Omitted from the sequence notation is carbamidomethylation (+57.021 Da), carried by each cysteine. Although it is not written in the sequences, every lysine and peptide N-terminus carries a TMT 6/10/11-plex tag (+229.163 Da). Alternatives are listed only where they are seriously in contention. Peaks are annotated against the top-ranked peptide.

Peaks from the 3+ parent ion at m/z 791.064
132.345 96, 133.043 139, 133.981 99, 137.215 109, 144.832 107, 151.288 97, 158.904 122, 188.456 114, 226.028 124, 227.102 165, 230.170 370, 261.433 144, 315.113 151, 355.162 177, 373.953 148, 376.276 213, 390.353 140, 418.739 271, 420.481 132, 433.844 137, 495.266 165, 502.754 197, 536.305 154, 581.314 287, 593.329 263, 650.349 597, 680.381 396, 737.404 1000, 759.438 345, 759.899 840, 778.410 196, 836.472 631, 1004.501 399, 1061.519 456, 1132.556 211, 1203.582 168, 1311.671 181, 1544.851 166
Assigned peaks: 133.043 [C(cam) immonium]; 227.102 [int(PE)]; 230.170 [intact tag]; 355.162 [int(PEQ)]; 376.276 [y1]; 502.754 [y7 2+]; 536.305 [y2]; 581.314 [b3]; 593.329 [y3]; 650.349 [y4]; 680.381 [b4]; 737.404 [b5]; 778.410 [y5]; 836.472 [b6]; 1004.501 [y7]; 1061.519 [y8]; 1132.556 [y9]; 1203.582 [y10]
ID: TYSVGVCTAAAGPEQGGCK, probability 99%
Modified residues: only the fixed ones
Elemental formula: C94[13C]8H165N25[15N]2O33S2
Bonds covered: 13 of 18
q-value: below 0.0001
Protein: Insulin like growth factor 2 receptor (IGF2R, A0ABI7ZK70)
Taxon: Felis catus
Neutral mass: 2370.170 Da

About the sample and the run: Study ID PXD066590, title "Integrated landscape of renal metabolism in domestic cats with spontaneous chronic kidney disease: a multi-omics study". Organism(s): Felis catus. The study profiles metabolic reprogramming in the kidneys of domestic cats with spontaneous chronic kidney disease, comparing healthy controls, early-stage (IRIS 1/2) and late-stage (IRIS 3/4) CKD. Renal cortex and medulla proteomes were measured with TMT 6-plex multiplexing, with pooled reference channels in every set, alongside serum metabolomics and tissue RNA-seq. Tissue bead-beaten in RIPA, spiked with beta-lactoglobulin, reduced, alkylated, acetone precipitated, trypsin/Lys-C digested, TMT 6-plex labelled, pooled, RP and SCX cleaned; nanoLC-MS/MS on Orbitrap Fusion Lumos, three injections per TMT set. Sample details: material: kidney medulla. The proteins underwent trypsin digestion. Instrument | Orbitrap Fusion Lumos.